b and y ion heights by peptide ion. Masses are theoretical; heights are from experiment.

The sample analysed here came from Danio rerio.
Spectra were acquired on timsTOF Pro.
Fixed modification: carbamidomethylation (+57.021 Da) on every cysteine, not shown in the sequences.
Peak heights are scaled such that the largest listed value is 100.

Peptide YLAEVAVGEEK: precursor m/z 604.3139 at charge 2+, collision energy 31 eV
276.155 | 20.42 <y2>
277.155 | 17.50 <b2>
348.192 | 5.00 <b3>
405.198 | 12.08 <y3>
462.219 | 40.41 <y4>
477.234 | 24.17 <b4>
561.288 | 53.76 <y5>
576.303 | 21.25 <b5>
632.325 | 74.56 <y6>
647.340 | 4.58 <b6>
731.393 | 33.74 <y7>
746.408 | 5.00 <b7>
860.436 | 45.41 <y8>
931.473 | 100.00 <y9>
932.472 | 49.17 <b9>
1044.557 | 16.66 <y10>

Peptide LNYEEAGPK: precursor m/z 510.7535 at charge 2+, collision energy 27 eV
228.134 | 12.02 <b2>
244.166 | 11.16 <y2>
301.187 | 19.74 <y3>
372.224 | 39.92 <y4>
391.198 | 7.73 <b3>
501.267 | 85.84 <y5>
630.309 | 99.12 <y6>
793.373 | 100.00 <y7>
907.416 | 22.31 <y8>

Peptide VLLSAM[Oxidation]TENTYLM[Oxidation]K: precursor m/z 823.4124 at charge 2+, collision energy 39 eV
213.160 | 35.72 <b2>
294.148 | 42.07 <y2>
326.244 | 65.09 <b3>
407.232 | 100.00 <y3>
413.276 | 51.61 <b4>
484.313 | 16.66 <b5>
570.296 | 42.85 <y4>
631.348 | 17.46 <b6>
671.343 | 62.70 <y5>
732.396 | 17.46 <b7>
785.386 | 17.46 <y6>
861.439 | 8.73 <b8>
914.429 | 45.24 <y7>
1015.477 | 15.08 <y8>
1162.512 | 67.48 <y9>
1233.549 | 7.14 <y10>
1239.593 | 16.66 <b11>
1320.581 | 16.66 <y11>

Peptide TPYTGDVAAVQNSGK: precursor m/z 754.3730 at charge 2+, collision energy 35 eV
291.166 | 67.63 <y3>
362.171 | 64.70 <b3>
405.209 | 100.00 <y4>
463.219 | 29.42 <b4>
533.268 | 17.65 <y5>
632.336 | 48.54 <y6>
635.267 | 58.84 <b6>
703.373 | 44.12 <y7>
734.336 | 13.23 <b7>
774.410 | 60.30 <y8>
805.373 | 64.70 <b8>
873.479 | 57.37 <y9>
876.410 | 67.63 <b9>
988.506 | 26.46 <y10>
1045.527 | 60.30 <y11>
1146.575 | 38.23 <y12>

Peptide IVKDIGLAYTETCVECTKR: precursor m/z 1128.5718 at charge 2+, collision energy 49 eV
303.214 | 87.16 <y2>
341.255 | 42.85 <b3>
456.282 | 79.98 <b4>
564.292 | 50.00 <y4>
569.366 | 70.02 <b5>
626.387 | 41.43 <b6>
693.335 | 62.84 <y5>
739.471 | 60.01 <b7>
792.403 | 17.14 <y6>
810.508 | 65.72 <b8>
952.434 | 31.42 <y7>
973.572 | 47.14 <b9>
1053.482 | 31.42 <y8>
1074.619 | 34.28 <b10>
1182.524 | 48.56 <y9>
1283.572 | 100.00 <y10>
1446.635 | 18.57 <y11>
1517.672 | 64.31 <y12>
1630.756 | 85.69 <y13>

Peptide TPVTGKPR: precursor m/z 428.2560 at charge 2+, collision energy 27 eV
272.172 | 12.85 <y2>
298.176 | 13.48 <b3>
399.224 | 8.15 <b4>
400.267 | 15.67 <y3>
457.288 | 20.37 <y4>
558.336 | 100.00 <y5>
584.340 | 13.79 <b6>
657.404 | 35.74 <y6>
754.457 | 16.30 <y7>

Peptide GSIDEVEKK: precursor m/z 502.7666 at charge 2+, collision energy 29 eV
258.145 | 47.00 <b3>
275.208 | 48.00 <y2>
373.172 | 36.01 <b4>
404.250 | 89.01 <y3>
502.214 | 12.00 <b5>
503.319 | 81.01 <y4>
601.283 | 29.00 <b6>
632.361 | 56.01 <y5>
730.325 | 46.00 <b7>
747.388 | 100.00 <y6>
858.420 | 37.99 <b8>
860.472 | 60.01 <y7>
947.504 | 26.00 <y8>

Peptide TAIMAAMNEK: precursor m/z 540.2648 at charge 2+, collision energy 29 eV
276.155 | 45.78 <y2>
286.176 | 66.26 <b3>
390.198 | 30.13 <y3>
417.217 | 21.69 <b4>
521.239 | 100.00 <y4>
559.291 | 39.77 <b6>
592.276 | 68.65 <y5>
663.313 | 74.71 <y6>
794.354 | 79.54 <y7>
907.438 | 93.99 <y8>
933.417 | 28.91 <b9>
978.475 | 50.59 <y9>

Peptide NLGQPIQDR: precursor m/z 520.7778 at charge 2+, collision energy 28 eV
228.134 | 91.89 <b2>
285.156 | 93.26 <b3>
413.214 | 47.29 <b4>
418.204 | 45.95 <y3>
531.289 | 68.90 <y4>
628.341 | 100.00 <y5>
751.410 | 58.11 <b7>
756.400 | 12.16 <y6>
813.421 | 12.16 <y7>
926.505 | 27.03 <y8>